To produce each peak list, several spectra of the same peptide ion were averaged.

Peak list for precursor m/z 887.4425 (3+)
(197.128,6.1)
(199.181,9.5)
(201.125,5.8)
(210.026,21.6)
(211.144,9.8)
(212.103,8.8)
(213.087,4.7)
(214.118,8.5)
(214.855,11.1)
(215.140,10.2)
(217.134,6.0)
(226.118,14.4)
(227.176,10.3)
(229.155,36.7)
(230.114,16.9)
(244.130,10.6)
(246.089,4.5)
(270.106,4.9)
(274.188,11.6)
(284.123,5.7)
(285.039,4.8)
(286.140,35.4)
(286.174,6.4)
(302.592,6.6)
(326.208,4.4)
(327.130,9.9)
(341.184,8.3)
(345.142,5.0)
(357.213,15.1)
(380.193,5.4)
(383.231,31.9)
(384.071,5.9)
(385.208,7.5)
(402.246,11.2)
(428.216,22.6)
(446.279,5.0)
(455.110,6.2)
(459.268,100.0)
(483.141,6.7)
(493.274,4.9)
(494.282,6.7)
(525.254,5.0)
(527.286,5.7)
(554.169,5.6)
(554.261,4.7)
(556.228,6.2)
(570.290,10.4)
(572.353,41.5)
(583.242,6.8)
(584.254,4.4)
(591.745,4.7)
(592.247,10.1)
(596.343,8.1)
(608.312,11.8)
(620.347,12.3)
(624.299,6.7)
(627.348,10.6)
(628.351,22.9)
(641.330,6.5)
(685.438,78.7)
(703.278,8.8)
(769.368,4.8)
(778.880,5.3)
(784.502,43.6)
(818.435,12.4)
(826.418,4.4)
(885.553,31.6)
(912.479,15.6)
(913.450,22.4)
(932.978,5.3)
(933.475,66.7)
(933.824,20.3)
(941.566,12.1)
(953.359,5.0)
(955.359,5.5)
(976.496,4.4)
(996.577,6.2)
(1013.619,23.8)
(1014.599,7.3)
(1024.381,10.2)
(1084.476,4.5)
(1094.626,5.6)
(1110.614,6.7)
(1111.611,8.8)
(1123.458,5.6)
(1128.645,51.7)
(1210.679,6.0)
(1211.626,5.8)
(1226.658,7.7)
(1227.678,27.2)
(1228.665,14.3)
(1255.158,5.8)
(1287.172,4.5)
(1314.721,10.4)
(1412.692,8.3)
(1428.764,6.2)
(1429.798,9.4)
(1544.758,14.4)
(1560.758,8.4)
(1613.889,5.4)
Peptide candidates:
- GEVVNAAC(+57.02)AVNM(+15.99)NSVDQTVLLGQVR [high]
PTMs: carbamidomethylation on C8 and oxidation on M12
Formula: C109H186N34O39S2
Theoretical neutral mass: 2659.3058 Da
Matched intensity: 43%
Bonds covered: 13 of 24
Assignments:
199.18 internal-LL-28
201.13 internal-TV
212.10 internal-QT-18
214.12 internal-VN
227.18 internal-LL
230.11 internal-QT
274.19 y_2
286.14 b_3
327.13 internal-DQT-18
345.14 internal-DQT
357.21 a_4
385.21 b_4
402.25 y_3
459.27 y_4
570.29 b_6
572.35 y_5
624.30 b_7-17
641.33 b_7
685.44 y_6
784.50 y_7
885.55 y_8
996.58 y_9-17
1013.62 y_9
1111.61 y_10-17
1128.65 y_10
1210.68 y_11-17

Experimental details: organism=Escherichia coli. Fragment ions were generated by HCD.